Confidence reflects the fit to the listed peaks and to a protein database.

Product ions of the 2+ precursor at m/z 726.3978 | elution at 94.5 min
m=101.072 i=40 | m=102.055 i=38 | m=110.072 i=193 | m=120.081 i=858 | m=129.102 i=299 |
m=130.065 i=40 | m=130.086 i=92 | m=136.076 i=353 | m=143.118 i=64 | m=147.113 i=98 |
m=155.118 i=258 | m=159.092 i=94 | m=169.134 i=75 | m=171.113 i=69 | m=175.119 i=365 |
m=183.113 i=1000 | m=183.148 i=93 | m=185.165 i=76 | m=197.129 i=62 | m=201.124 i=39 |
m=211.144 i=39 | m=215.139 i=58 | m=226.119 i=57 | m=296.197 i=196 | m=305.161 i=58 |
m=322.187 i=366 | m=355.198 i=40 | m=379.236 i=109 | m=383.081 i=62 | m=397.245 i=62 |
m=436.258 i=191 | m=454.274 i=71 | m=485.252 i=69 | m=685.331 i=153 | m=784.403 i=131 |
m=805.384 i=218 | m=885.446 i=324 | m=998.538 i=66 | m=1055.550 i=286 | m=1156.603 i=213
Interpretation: [+26.0157]-VGLTGLTVAEYFR
How sure: 90%
Runners-up: nothing close
Precursor error: -0.7 ppm; Matched intensity: 78%; Bond coverage: 10 of 12; Order taken from the database: V1-G2, A9-E10
Ions assigned: 175.119 = y1 | 322.187 = y2 | 485.252 = y3 | 685.331 = y5 | 784.403 = y6 | 885.446 = y7 | 998.538 = y8 | 1055.550 = y9 | 1156.603 = y10 | 183.113 = b2 | 296.197 = b3 | 397.245 = b4 | 454.274 = b5 | 305.161 = y2-17 | 379.236 = b4-18 | 436.258 = b5-18 | 155.118 = a2 | 143.118 = GL-28 internal | 171.113 = GL internal | 197.129 = LT-18 internal | 201.124 = TV internal | 215.139 = LT internal | 102.055 = imm E | 120.081 = imm F | 136.076 = imm Y

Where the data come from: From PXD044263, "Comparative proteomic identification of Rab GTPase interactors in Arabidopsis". Sampled organism(s): Arabidopsis thaliana. Conditions of this sample: strain: Col-0; material: roots; treatment: naphthyl acetic acid; dose: 5 µM; time: 3 days after treatment (17 days growth); medium: 0.3x Murashige and Skoog, 1% sucrose, liquid; extract: anti-GFP co-immunoprecipitation of crosslinked microsomes. The protein sample was treated with trypsin for digestion. For these measurements the instrument was Q Exactive.